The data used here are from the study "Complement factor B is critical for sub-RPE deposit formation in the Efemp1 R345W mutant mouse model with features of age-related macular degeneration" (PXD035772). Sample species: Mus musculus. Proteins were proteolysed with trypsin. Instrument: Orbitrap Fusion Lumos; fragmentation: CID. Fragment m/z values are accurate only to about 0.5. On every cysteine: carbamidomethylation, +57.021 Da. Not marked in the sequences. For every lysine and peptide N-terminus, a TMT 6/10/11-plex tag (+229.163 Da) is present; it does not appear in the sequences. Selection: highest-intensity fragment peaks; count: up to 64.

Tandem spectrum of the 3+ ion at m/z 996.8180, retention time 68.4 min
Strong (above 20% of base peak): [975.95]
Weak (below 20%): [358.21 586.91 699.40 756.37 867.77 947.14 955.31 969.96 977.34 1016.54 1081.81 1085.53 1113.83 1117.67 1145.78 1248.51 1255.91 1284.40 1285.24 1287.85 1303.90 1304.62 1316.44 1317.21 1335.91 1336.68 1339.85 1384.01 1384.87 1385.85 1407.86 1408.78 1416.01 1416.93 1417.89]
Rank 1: unidentified
Precursor neutral mass: 2987.432 Da